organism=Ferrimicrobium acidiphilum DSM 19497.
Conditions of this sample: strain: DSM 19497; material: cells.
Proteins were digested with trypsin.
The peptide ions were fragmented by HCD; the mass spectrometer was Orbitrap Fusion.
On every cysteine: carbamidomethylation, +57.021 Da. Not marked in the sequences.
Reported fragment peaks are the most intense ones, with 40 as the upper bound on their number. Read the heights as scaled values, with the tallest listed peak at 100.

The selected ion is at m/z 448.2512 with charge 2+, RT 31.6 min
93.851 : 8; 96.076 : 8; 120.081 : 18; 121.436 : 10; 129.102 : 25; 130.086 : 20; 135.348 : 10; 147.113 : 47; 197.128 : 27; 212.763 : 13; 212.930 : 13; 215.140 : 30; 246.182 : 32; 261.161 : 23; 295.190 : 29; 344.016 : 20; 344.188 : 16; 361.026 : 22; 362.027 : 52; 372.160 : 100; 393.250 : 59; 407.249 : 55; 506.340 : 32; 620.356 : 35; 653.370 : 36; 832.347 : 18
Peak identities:
m/z 147.11: y1
m/z 246.18: y2
m/z 393.25: y3
m/z 506.34: y4
m/z 653.37: y5
m/z 129.10: y1-H2O
m/z 130.09: y1-NH3
m/z 372.16: b3-H2O
m/z 215.14: a2
m/z 261.16: int LF
m/z 120.08: imm(F)
Likeliest peptide: ELM(+15.99)LFVK, very strong, 99%
Formula: C42H70N8O11S; Calculated monoisotopic mass: 894.4885 Da; Error: -0.7 ppm; Backbone bonds with an ion: 5 of 6; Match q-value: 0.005; Protein match: ABC1 atypical kinase-like domain-containing protein (ubiB1, A0A0D8FSK2); Organism: Ferrimicrobium acidiphilum; Neutral mass: 894.488 Da; Residues the ladder does not order: E1-L2